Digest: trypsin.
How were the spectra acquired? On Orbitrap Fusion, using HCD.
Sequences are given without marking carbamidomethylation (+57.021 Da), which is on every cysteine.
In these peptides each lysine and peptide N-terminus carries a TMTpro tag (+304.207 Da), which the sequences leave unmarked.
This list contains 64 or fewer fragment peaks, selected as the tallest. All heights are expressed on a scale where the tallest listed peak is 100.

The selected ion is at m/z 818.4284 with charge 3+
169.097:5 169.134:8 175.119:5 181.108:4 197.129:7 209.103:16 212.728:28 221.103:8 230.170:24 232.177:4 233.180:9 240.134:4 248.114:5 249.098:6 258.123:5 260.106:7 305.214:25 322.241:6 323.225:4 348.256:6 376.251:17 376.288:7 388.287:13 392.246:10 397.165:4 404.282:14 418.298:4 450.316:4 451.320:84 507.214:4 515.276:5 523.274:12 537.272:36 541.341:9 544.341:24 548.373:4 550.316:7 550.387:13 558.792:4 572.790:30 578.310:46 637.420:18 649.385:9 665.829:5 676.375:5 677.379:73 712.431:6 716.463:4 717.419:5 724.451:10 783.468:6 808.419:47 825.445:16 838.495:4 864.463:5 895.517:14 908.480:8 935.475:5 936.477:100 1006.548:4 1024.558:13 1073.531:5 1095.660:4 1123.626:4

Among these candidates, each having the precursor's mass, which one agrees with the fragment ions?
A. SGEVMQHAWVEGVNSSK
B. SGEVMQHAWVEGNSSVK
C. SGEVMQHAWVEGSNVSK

Select B (SGEVMQHAWVEGNSSVK).

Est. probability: 99%
Assigned peaks:
181.108	int(HA-CO)
209.103	int(HA)
258.123	int(AW)
260.106	int(MQ)
305.214	tag ion
392.246	b1
397.165	int(MQH)
451.320	y1
537.272	b7(2+)
550.316	a3
550.387	y2
572.790	b8(2+)
578.310	b3
637.420	y3
649.385	a4
665.829	b9(2+)
677.379	b4
724.451	y4
808.419	b5
838.495	y5
895.517	y6
908.480	a6
936.477	b6
1006.548	y7-H2O
1024.558	y7
1073.531	b7
1123.626	y8